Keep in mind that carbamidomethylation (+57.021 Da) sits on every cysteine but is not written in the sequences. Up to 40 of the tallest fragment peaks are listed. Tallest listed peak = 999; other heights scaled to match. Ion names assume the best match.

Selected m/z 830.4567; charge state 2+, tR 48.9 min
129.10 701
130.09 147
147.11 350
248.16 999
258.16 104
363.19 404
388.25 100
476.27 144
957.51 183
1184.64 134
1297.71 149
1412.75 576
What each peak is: 147.11 y(1) +K, 248.16 y(2) +T, 363.19 y(3) +D, 476.27 y(4) +I, 258.16 b(2) +TR, 957.51 b(9), 1184.64 b(11) +NL, 1297.71 b(12) +I, 1412.75 b(13) +D, 129.10 y(1)-H2O, 130.09 y(1)-NH3
Candidate: TRISSGNLQNLIDTK, 0.90
Modified residues: none; Theoretical neutral mass: 1658.8951 Da; Mass error: +2.2 ppm; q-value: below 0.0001; Precursor neutral mass: 1658.899 Da

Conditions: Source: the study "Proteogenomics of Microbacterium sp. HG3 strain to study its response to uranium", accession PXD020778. Source species: Microbacterium sp. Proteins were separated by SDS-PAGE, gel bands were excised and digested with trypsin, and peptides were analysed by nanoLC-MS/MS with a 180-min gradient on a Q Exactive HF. Protease for the digest: trypsin. Instrument for these spectra: Q Exactive HF.